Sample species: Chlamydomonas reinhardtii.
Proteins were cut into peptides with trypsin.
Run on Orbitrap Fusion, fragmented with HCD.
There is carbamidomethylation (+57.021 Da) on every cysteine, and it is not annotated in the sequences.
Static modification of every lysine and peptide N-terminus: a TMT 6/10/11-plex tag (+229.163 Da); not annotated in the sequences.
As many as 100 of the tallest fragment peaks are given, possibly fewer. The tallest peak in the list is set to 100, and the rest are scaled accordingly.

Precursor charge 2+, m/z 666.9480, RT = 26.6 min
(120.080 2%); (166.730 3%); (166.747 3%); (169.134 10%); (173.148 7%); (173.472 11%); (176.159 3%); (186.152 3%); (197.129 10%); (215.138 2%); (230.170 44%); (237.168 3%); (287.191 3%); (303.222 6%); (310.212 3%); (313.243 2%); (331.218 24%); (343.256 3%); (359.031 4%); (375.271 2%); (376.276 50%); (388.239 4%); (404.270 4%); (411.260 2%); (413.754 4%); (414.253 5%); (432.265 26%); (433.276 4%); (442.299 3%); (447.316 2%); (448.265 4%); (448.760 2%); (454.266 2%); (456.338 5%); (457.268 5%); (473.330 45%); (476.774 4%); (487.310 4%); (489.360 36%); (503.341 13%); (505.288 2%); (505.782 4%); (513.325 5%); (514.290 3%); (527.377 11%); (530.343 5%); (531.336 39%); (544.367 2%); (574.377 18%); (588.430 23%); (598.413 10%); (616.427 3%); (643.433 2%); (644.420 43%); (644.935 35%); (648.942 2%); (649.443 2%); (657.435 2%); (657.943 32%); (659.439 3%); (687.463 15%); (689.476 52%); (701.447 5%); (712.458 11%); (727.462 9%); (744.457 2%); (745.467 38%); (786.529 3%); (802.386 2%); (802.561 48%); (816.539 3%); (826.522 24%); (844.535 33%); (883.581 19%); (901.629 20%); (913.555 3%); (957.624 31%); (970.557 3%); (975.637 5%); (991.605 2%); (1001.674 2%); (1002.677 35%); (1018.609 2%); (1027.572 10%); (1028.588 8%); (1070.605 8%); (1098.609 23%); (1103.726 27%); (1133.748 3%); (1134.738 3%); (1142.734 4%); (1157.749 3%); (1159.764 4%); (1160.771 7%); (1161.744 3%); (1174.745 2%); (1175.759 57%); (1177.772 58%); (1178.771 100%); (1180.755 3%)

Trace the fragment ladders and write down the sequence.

Neutral mass 1331.881 Da (precursor m/z 666.9480, 2+).

y ladder, starting at 19.018 for water plus a proton, read from the C-terminus:
y1 376.276: +357.258 = K(+229.16)
y2 489.360: +113.084 = L/I
y3 588.430: +99.070 = V
y4 689.476: +101.046 = T
y5 802.561: +113.085 = L/I
y6 901.629: +99.068 = V
y7 1002.677: +101.048 = T
Going from the last y ion to the whole peptide (MH+): 330.21 = T with the terminal +229.16

b series, N-terminal residue first, counted from a proton (1.007):
b1 331.218: +330.211 = T with the terminal +229.16
b2 432.265: +101.047 = T
b3 531.336: +99.071 = V
b4 644.420: +113.084 = L/I
b5 745.467: +101.047 = T
b6 844.535: +99.068 = V
b7 957.624: +113.089 = L/I
Interval from the last b ion to the full peptide (MH+ less H2O): 357.25 = K(+229.16)

We match the spectrum to TTVLTVIK, calculated mass 1331.879 Da. The masses do not tell L from I, so that choice is not read from the ladders.

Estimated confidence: very high
Peak annotations: y4 = 689.476 | y1 = 376.276 | y5 = 802.561 | cleaved tag = 230.170 | b4 = 644.420 | b3 = 531.336 | b5 = 745.467 | y2 = 489.360 | y7 = 1002.677 | b6 = 844.535 | p-H2O 2+ = 657.943 | b7 = 957.624 | b2 = 432.265 | b1 = 331.218 | b6-H2O = 826.522 | y3 = 588.430 | y6 = 901.629 | a3 = 503.341 | int LT-H2O = 197.129 | b5-H2O = 727.462 | a1 = 303.222 | b3-H2O = 513.325 | b2-H2O = 414.253 | a2 = 404.270 | a6 = 816.539 | a4 = 616.427 | int LT = 215.138